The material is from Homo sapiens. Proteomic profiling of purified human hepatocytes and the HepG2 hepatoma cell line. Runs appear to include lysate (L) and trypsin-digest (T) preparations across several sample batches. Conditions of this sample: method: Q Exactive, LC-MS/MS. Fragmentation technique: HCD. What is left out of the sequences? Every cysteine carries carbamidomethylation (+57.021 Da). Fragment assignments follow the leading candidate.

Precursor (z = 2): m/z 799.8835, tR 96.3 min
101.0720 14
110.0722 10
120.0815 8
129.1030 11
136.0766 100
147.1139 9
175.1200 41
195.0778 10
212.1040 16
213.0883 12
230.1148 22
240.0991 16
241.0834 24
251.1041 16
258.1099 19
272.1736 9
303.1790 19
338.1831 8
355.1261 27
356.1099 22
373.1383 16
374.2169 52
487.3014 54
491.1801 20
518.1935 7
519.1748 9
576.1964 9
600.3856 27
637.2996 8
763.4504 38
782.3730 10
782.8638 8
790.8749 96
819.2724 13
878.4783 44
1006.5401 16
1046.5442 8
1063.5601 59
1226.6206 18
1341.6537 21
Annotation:
- a1, 101.07
- Imm-Y, 136.08
- y1, 175.12
- a2, 230.11
- b2-H2O, 240.10
- b2-NH3, 241.08
- b2, 258.11
- y2, 303.18
- b3-H2O, 355.13
- b3-NH3, 356.11
- b3, 373.14
- y3, 374.22
- y4, 487.30
- b4-H2O, 518.19
- b4-NH3, 519.17
- b5-NH3, 576.20
- y5, 600.39
- y6, 763.45
- prec-H2O++, 790.87
- y7, 878.48
- y8, 1006.54
- y9, 1063.56
- y10, 1226.62
- y11, 1341.65
Interpretation: QEDYGQDYILAQR - 99%
Modified residues: none | Formula: C69H103N19O25 | Protein match: 17-beta-hydroxysteroid dehydrogenase type 2 (HSD17B2, P37059) | Protein positions: 292-304 | Species: Homo sapiens | Measured neutral mass: 1597.752 Da